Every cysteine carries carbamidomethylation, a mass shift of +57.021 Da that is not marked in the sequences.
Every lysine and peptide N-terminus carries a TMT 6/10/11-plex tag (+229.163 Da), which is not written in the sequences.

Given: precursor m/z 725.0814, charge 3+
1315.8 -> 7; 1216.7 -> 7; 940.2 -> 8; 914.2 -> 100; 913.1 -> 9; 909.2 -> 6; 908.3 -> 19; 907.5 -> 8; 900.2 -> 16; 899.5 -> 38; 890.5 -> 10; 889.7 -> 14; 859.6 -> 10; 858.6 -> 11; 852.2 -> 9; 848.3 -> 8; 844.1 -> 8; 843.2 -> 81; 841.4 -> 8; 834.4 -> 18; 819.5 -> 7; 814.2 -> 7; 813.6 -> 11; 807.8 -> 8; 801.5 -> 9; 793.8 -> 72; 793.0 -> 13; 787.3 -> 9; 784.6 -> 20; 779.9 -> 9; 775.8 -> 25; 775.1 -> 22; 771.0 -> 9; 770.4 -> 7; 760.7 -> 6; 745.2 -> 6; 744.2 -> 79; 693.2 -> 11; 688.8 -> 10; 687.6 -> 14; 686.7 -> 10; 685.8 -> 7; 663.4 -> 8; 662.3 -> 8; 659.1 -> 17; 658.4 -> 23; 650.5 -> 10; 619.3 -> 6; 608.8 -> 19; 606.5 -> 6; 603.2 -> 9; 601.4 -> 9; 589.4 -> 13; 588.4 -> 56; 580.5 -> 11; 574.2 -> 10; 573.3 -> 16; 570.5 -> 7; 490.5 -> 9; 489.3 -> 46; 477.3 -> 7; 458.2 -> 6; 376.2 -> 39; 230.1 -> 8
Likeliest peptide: LMEVVGDDAGVNGVVLK
Estimated probability: 99%
PTMs: only the fixed ones
Calculated mass: 2172.2230 Da
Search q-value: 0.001
Protein match: FAD/NAD(P)-binding domain-containing protein (PECAL_1P30680, A0A8J2SFA7)
Residues: 250-266
Taxon: Pelagomonas calceolata
Stretches of unproven order: L1-E3, G6-A9, V11-G13
Matched peaks:
- 376.2: y1
- 489.3: y2
- 490.5: y2 13C
- 570.5: y3-H2O
- 580.5: b9++
- 588.4: y3
- 589.4: y3 13C
- 603.2: b3
- 608.8: b10++
- 658.4: y11++ or b11++
- 686.7: y12++
- 687.6: y4
- 744.2: b13++
- 784.6: b14-H2O++
- 793.8: b14++
- 801.5: b5
- 843.2: b15++
- 858.6: y6 or b6
- 899.5: b16++
- 1216.7: b10

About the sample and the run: The biological source of the sample is Pelagomonas calceolata. The study examines how the marine pelagophyte Pelagomonas calceolata acclimates to combined iron and light limitation. Cultures grown at high or low light and iron replete, deplete, or iron-resupplied were sampled at day and night for TMT-labelled proteomics, pooled into five TMT 10-plex sets with internal reference channels and fractionated by high-pH chromatography. Experimental condition: strain: CCMP1756; material: cells; medium: Aquil synthetic seawater; mixed conditions: iron replete, deplete and resupply at high and low light, day and night, plus pooled reference; fraction: 10. Peptides were produced with trypsin as the protease. Instrument = LTQ Orbitrap Velos; fragmentation = CID. Fragment m/z values are accurate only to about 0.5.